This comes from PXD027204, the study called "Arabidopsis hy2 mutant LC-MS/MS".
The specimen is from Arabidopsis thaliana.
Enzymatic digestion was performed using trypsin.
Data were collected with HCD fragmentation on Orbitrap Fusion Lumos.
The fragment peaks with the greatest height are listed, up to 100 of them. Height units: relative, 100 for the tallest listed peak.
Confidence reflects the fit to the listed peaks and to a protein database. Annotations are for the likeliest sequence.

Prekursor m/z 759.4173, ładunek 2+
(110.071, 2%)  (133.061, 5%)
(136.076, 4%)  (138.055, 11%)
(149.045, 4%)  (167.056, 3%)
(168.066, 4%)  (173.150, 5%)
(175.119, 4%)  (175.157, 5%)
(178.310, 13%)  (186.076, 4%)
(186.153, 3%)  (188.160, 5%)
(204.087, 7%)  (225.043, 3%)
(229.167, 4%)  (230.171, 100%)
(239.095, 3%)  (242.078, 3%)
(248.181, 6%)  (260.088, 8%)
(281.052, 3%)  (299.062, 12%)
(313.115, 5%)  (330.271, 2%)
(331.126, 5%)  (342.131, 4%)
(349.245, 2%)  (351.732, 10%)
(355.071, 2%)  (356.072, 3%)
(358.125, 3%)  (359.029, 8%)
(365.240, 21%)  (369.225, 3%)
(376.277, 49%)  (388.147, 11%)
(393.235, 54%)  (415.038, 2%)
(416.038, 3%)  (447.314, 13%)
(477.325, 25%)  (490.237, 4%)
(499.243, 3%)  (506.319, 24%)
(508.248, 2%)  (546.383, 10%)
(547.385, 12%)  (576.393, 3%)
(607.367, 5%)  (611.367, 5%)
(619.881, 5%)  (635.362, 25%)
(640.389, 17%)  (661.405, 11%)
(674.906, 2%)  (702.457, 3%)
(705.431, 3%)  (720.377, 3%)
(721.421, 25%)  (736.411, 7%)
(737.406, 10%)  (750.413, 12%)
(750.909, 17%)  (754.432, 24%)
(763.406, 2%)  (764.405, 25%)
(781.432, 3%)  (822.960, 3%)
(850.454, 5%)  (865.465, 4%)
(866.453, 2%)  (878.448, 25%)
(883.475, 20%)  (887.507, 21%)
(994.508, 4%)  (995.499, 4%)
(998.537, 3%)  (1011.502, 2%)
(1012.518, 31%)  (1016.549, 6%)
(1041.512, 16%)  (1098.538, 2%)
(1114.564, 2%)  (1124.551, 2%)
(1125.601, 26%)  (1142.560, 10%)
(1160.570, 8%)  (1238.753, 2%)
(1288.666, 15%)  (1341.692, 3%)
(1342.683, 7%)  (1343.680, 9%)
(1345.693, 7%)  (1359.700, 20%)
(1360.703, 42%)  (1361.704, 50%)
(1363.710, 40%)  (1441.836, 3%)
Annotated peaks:
376.277,y1
477.325,y2
640.389,y3
754.432,y4
883.475,y5
1012.518,y6
1125.601,y7
393.235,b1
506.319,b2
635.362,b3
764.405,b4
878.448,b5
1041.512,b6
1142.560,b7
737.406,y4-NH3
865.465,y5-H2O
866.453,y5-NH3
994.508,y6-H2O
995.499,y6-NH3
1124.551,b7-H2O
365.240,a1
607.367,a3
736.411,a4
850.454,a5
1114.564,a7
750.413,prec-H2O++
750.909,prec-NH3++
136.076,Imm-Y
230.171,whole tag
Sequences that fit:
* (tmt)-YIEENYTK(tmt) | 0.99
PTMs: a TMT 6/10/11-plex tag on the N-terminus and a TMT 6/10/11-plex tag on K8
Precursor error: +1.4 ppm
Matched intensity: 52%
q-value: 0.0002
Observed mass: 1516.820 Da